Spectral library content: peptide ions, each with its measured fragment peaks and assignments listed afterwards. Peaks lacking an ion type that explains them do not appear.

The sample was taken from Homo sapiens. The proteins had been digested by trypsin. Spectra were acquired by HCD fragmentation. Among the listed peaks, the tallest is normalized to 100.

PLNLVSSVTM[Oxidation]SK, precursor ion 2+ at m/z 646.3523
1194.6360 3 (y11); 1130.6451 3 (y11-CH4SO); 1081.5615 28 (y10); 1064.5543 4 (y10-H2O isotope); 1063.5516 3 (y10-H2O); 1017.5612 33 (y10-CH4SO); 967.5154 10 (y9); 903.5146 10 (y9-CH4SO); 854.4341 34 (y8); 790.4370 32 (y8-CH4SO);
755.3628 74 (y7); 691.3647 57 (y7-CH4SO); 668.3288 12 (y6); 604.3337 10 (y6-CH4SO); 581.3009 4 (y5); 537.3425 3 (b5); 520.3163 3 (b5-NH3); 517.2985 3 (y5-CH4SO); 509.3493 8 (a5); 482.2304 22 (y4);
438.2729 38 (b4); 421.2447 7 (b4-NH3); 418.2315 11 (y4-CH4SO); 410.2784 26 (a4); 381.1798 9 (y3); 375.1910 3 (int SSVT); 341.2198 4 (int LNL); 327.2025 9 (int NLV); 325.1884 100 (b3); 317.1823 8 (y3-CH4SO);
249.0917 3 (int TM[Oxidation]); 234.1460 8 (y2); 228.1349 22 (int LN); 211.1449 53 (b2); 200.1395 15 (int LN-CO); 183.1500 88 (a2); 147.1134 4 (y1); 130.0869 3 (y1-NH3); 129.1028 14 (y1-H2O)
Confidence: 0.99

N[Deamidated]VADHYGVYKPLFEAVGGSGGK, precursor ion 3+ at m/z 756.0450
1148.5391 27 (b10); 1118.5853 100 (y12); 1026.5092 17 (y20++); 1020.4437 60 (b9); 1002.4338 7 (b9-H2O); 992.4459 8 (a9); 991.4918 13 (y19++ isotope); 990.9897 8 (y19++); 933.4862 15 (y18++); 908.4485 100 (y10);
864.9547 17 (y17++); 857.3795 68 (b8); 783.4236 19 (y16++); 761.3810 55 (y9); 758.3107 23 (b7); 750.3688 15 (parent-NH3+++); 743.3744 11 (y9-H2O); 717.7022 12 (y21+++); 701.2911 36 (b6); 685.0145 17 (y20+++ isotope);
684.6823 12 (y20+++); 657.3597 7 (int PLFEAV); 632.3378 58 (y8); 623.8495 16 (y13++); 561.3010 46 (y7); 559.7977 57 (y12++); 558.2911 12 (int PLFEA); 538.2269 34 (b5); 510.2317 12 (a5); 487.2574 14 (int PLFE);
462.2315 71 (y6); 405.2121 17 (y5); 358.2126 12 (int PLF); 348.1889 10 (y4); 324.1309 10 (int ADH); 320.1607 10 (int YGV); 301.1284 7 (int HY); 292.1659 26 (int YK); 277.1177 9 (int FE); 261.1567 17 (y3);
253.0939 7 (int DH); 215.1031 24 (b2); 211.1446 32 (int PL); 187.1081 43 (a2); 186.1241 9 (y2-H2O); 183.1496 50 (int PL-CO); 147.1129 7 (y1); 136.0761 16 (immonium Y); 129.1026 85 (y1-H2O); 120.0809 10 (immonium F);
110.0718 17 (immonium H)
Confidence: 0.99

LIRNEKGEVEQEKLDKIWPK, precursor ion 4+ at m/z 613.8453
955.5244 9 (b16++); 899.5365 12 (y7); 849.9575 11 (y14++); 786.4473 15 (y6); 754.4539 18 (b6); 713.3729 8 (b12++); 707.3920 8 (y11++); 671.4258 10 (y5); 648.8512 10 (b11++); 637.3488 9 (b16+++);
634.3623 6 (y10-NH3++); 626.3613 24 (b5); 598.3660 8 (a5); 584.8157 7 (b10++); 543.2928 7 (int DKIW); 528.2873 13 (int RNEK); 520.7990 8 (b9++ isotope); 520.2981 8 (b9++); 497.3196 7 (b4); 470.7637 19 (b8++);
430.2440 19 (y3); 406.2412 12 (b7++); 397.2378 14 (b7-H2O++); 383.2752 7 (b3); 377.7309 6 (b6++); 357.2118 6 (int KLD); 244.1651 89 (y2); 244.1291 6 (int DK); 229.1181 8 (int EV); 227.1747 6 (b2);
226.1546 18 (y2-H2O); 201.1225 8 (int EV-CO); 199.1802 22 (a2); 187.0706 8 (int GE); 159.0917 18 (immonium W); 147.1127 19 (y1); 130.0859 9 (y1-NH3); 129.1020 100 (y1-H2O)
Confidence: 0.99

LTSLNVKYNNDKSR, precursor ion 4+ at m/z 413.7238
1024.5120 27 (y8); 896.4199 60 (y7); 733.3549 26 (y6); 719.3724 25 (y12++); 675.8588 44 (y11++); 619.3148 100 (y5); 610.8036 31 (y10-NH3++); 562.2944 46 (y9++); 513.9344 15 (y13+++ isotope); 513.6026 11 (y13+++);
512.7612 54 (y8++); 505.2677 16 (y4); 504.2509 18 (y8-NH3++); 479.9185 32 (y12+++); 451.2411 18 (y11+++ isotope); 450.9095 16 (y11+++); 409.2173 37 (parent-H2O++++); 390.2420 23 (y3); 284.1584 6 (b3-H2O); 262.1499 15 (y2);
187.1431 28 (a2); 175.1187 29 (y1); 136.0754 12 (immonium Y)
Confidence: 0.99

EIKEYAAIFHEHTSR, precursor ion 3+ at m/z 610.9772
1097.5449 7 (y9); 1026.5128 8 (y8); 913.4259 34 (y7); 900.4854 5 (b8-H2O); 805.4035 4 (b7); 794.8961 22 (y13++); 787.3928 8 (b7-H2O); 786.3839 4 (y13-NH3++); 766.3583 36 (y6); 730.8481 38 (y12++);
721.8427 15 (y12-H2O++); 666.3280 39 (b11++); 657.8263 6 (b11-NH3++); 645.3223 4 (b5-H2O); 629.2994 34 (y5); 605.3062 100 (parent-H2O+++ isotope); 604.9725 73 (parent-H2O+++); 584.7964 20 (y10++); 567.9586 4 (y14+++); 549.2775 13 (y9++);
530.2673 25 (y13+++); 513.7592 10 (y8++); 500.2584 33 (y4); 482.2592 15 (b4-H2O); 457.2167 18 (y7++); 435.1854 5 (int EYAA); 383.6826 23 (y6++); 363.1985 8 (y3); 353.2183 4 (b3-H2O); 306.1455 8 (y5-H2O++);
285.1349 4 (int FH); 262.1505 4 (y2); 215.1389 33 (a2); 175.1189 8 (y1); 136.0757 4 (immonium Y); 120.0809 27 (immonium F); 110.0715 15 (immonium H)
Confidence: 0.99